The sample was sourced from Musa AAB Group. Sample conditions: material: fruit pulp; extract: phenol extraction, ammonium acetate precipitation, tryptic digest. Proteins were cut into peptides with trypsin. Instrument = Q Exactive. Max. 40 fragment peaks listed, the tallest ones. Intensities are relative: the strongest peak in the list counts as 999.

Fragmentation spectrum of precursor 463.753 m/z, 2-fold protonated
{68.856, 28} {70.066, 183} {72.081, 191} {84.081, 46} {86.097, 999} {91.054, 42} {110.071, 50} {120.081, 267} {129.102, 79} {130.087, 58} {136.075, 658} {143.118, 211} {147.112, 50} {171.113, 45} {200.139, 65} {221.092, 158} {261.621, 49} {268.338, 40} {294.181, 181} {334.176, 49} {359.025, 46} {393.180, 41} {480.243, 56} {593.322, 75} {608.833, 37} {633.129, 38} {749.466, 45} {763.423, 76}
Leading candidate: YGLIGEFK (70%); alternatively YGLLGEFK (25%)
Assignments (first sequence): 84.081 = imm K-NH3, 86.097 = imm L/I, 120.081 = imm F, 129.102 = y1-H2O, 130.087 = y1-NH3, 136.075 = imm Y, 143.118 = int(GL-CO), 147.112 = y1, 171.113 = int(GL), 221.092 = b2, 294.181 = y2, 334.176 = b3, 480.243 = y4, 593.322 = y5, 763.423 = y7